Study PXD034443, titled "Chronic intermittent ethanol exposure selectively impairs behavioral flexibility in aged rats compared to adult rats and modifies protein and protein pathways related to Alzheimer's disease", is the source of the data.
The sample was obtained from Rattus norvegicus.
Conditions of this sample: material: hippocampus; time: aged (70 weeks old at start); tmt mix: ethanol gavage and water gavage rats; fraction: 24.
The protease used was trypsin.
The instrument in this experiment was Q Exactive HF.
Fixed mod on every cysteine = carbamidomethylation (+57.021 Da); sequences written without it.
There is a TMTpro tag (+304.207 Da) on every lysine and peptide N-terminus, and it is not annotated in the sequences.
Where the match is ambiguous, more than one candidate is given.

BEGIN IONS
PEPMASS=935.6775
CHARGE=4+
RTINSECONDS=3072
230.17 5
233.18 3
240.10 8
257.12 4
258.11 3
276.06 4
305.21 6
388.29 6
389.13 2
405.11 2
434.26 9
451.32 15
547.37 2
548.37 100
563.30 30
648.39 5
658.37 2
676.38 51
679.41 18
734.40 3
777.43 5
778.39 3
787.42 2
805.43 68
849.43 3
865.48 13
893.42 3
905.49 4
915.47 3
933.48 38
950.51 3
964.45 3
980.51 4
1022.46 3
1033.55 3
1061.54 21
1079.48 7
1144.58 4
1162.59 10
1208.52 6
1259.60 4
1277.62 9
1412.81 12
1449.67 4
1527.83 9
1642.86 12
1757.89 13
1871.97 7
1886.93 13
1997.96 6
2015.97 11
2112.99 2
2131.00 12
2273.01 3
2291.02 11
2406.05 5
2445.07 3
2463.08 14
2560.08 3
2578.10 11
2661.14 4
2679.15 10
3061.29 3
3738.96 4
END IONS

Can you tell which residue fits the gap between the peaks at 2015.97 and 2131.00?
Delta = 115.03; match: aspartate (D) (residue mass 115.03).

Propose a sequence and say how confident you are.
EELEQQTDGDCDEEDDDKDGEMPK
Posterior probability: 99%

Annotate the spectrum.
240.10,int EQ-18
257.12,int QQ
258.11,int EQ
276.06,int DC
305.21,tag ion
389.13,int TDGD
405.11,int CDE
434.26,b1
451.32,y1
548.37,y2
563.30,b2
648.39,a3
658.37,b3-18
676.38,b3
679.41,y3
734.40,int KDGE
777.43,a4
778.39,int DDDK
787.42,b4-18
805.43,b4
865.48,y5
905.49,a5
915.47,b5-18
933.48,b5
980.51,y6
1033.55,a6
1061.54,b6
1144.58,b7-18
1162.59,b7
1259.60,b8-18
1277.62,b8
1412.81,y7
1449.67,b10
1527.83,y8
1642.86,y9
1757.89,y10
1886.93,y11
1997.96,y12-18
2015.97,y12
2112.99,y13-18
2131.00,y13
2273.01,y14-18
2291.02,y14
2406.05,y15
2445.07,y16-18
2463.08,y16
2560.08,y17-18
2578.10,y17
2661.14,y18-18
2679.15,y18
3061.29,b21